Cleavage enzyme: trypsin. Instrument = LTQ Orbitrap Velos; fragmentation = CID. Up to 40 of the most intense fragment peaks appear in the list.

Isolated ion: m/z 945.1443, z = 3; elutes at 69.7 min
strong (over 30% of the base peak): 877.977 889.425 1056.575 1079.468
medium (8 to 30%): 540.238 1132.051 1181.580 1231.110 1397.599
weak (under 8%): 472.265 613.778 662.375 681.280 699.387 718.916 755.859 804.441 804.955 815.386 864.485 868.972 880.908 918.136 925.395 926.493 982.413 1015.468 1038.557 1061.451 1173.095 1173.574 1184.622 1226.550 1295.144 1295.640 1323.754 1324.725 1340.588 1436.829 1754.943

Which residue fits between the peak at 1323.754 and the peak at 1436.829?
The match is leucine or isoleucine (L/I): gap 113.075, residue mass 113.084.

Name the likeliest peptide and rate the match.
IMQVVDEKLPGLLGNFPGPFEEEM(+15.99)K
Match probability: 99%
Competing matches: nothing close

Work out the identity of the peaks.
1079.468 y9+, 877.977 b16++, 1056.575 b9+, 889.425 y16++, 540.238 y9++, 1132.051 y20++, 1181.580 y21++, 1231.110 y22++, 1397.599 y12+, 1323.754 b12+, 925.395 y7+, 868.972 b16-H2O++, 982.413 y8+, 1295.640 y23++ iso1, 1754.943 b16+, 613.778 y10++, 804.441 b15++, 1226.550 y10+, 1436.829 b13+, 880.908 y16-NH3++, 472.265 b4+, 1015.468 y9-CH4SO+, 755.859 y13++, 681.280 y5+, 1340.588 y11+, 1061.451 y9-H2O+, 1295.144 y23++, 1038.557 b9-H2O+, 1173.095 y21-NH3++, 926.493 b17++, 662.375 b12++, 718.916 b13++, 815.386 b7+

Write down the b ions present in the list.
b4, b7, b9, b12, b13, b15, b16 and b17.

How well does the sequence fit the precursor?
The calculated m/z comes out at 945.1432, for an error of +1.2 ppm.

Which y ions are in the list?
y5, y7, y8, y9, y10, y11, y12, y13, y16, y20, y21, y22 and y23.